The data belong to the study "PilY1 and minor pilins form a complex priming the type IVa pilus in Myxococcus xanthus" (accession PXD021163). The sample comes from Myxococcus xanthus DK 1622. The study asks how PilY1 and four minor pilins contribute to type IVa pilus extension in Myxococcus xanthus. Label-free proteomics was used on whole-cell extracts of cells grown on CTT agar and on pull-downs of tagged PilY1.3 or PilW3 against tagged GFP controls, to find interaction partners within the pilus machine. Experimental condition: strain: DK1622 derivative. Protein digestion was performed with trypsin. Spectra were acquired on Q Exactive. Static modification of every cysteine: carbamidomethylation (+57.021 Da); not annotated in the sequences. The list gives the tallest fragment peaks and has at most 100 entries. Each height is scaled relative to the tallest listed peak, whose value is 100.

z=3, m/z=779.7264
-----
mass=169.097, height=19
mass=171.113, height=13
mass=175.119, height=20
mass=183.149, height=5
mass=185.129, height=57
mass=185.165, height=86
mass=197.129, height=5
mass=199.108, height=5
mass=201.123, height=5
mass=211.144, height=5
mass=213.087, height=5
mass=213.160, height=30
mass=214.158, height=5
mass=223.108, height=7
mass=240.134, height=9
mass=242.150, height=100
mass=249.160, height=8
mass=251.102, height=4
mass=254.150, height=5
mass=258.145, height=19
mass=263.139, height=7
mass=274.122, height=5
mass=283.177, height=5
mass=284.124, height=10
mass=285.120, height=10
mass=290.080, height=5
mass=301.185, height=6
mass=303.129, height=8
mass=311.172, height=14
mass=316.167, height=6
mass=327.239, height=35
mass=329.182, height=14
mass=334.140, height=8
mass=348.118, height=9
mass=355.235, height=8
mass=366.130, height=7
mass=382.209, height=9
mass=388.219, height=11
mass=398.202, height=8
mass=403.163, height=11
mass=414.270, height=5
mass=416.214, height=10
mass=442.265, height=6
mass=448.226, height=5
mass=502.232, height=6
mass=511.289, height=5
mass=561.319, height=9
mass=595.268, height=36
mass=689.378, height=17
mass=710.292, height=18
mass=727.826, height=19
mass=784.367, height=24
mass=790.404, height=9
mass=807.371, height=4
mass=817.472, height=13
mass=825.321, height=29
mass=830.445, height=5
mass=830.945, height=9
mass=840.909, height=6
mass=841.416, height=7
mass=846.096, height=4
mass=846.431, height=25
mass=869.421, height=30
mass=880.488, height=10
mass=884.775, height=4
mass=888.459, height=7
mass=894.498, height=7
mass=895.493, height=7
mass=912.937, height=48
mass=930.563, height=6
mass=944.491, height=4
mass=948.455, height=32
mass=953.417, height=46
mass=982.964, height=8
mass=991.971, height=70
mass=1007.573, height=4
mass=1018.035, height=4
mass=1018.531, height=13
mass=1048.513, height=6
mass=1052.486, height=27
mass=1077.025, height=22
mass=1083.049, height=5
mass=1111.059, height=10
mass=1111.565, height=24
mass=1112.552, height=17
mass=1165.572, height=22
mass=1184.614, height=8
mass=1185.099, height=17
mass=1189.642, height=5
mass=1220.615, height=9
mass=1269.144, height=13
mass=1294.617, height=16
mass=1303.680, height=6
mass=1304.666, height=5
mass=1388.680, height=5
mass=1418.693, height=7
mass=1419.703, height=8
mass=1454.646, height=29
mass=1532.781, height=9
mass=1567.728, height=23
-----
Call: LAGLSASGILCELVKDDGTMMR (secure, 99%)
Molecular formula: C97H169N27O33S3; Calculated mass: 2336.1538 Da; Error: +1.5 ppm; Bond coverage: 18 of 21; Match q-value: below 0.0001; Protein match: 3,4-dihydroxy-2-butanone 4-phosphate synthase (ribBA, Q1D6W6); Location: 157-178; Protein's organism: Myxococcus xanthus; Precursor neutral mass: 2336.157 Da; Order not shown by the fragments: G18-M21
Peak annotations: 175.119 -> y1, 595.268 -> y5, 710.292 -> y6, 825.321 -> y7, 953.417 -> y8, 1052.486 -> y9, 1165.572 -> y10, 1294.617 -> y11, 1454.646 -> y12, 727.826 -> y12(2+), 1567.728 -> y13, 784.367 -> y13(2+), 840.909 -> y14(2+), 869.421 -> y15(2+), 912.937 -> y16(2+), 948.455 -> y17(2+), 991.971 -> y18(2+), 1048.513 -> y19(2+), 1077.025 -> y20(2+), 1112.552 -> y21(2+), 185.129 -> b2, 242.150 -> b3, 355.235 -> b4, 442.265 -> b5, 982.964 -> y18-H2O(2+), 214.158 -> a3, 327.239 -> a4, 414.270 -> a5, 171.113 -> internal GL, 185.165 -> internal LV-CO, 201.123 -> internal LS, 213.160 -> internal LV, 240.134 -> internal GLS-H2O, 258.145 -> internal GLS, 274.122 -> internal LC, 290.080 -> internal CE, 303.129 -> internal SASG, 329.182 -> internal AGLS, 403.163 -> internal LCE, 502.232 -> internal CELV, 841.416 -> y14(2+)+i